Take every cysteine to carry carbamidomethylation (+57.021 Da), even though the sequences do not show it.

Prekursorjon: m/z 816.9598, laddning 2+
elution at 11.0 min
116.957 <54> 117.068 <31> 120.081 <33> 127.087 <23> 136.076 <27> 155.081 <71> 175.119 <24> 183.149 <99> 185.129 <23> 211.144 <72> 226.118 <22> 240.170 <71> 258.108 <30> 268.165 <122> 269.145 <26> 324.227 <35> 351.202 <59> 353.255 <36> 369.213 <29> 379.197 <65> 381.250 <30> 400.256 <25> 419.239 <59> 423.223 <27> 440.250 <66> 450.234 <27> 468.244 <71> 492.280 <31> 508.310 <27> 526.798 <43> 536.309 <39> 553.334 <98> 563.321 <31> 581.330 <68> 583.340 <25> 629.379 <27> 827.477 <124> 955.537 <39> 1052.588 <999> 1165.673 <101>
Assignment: AEGPILPGAPTPIPFR (high, 99%)
Theoretical neutral mass: 1631.9035 Da; Error: +0.9 ppm; Explained intensity: 80%; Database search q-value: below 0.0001; Protein match: Endocuticle structural glycoprotein Abd-9 (Abd-9, A0A222NTC4); Protein positions: 126-141; Observed mass: 1631.905 Da; Residues the ladder does not order: A1-G3, P4-I5, G8-A9, P10-T11, P12-I13, P14-F15
Fragment annotation:
1052.588,y10
827.477,y7
268.165,int. GPI
1165.673,y11
183.149,int. PI-28
553.334,a6
211.144,int. PI
155.081,int. GP
468.244,b5
581.330,b6
440.250,a5
419.239,y3
526.798,y10^2+
955.537,y9
324.227,int. PIL
120.081,Imm-F
563.321,b6-18
381.250,int. GPIL
258.108,b3
629.379,y5
450.234,b5-18
583.340,y11^2+
175.119,y1
127.087,int. GP-28
226.118,int. PGA

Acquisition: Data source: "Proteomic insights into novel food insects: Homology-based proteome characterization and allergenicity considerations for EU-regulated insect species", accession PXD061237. Recorded for this sample: material: dried whole insect powder. The protein sample was treated with trypsin for digestion. Instrument: Q Exactive HF.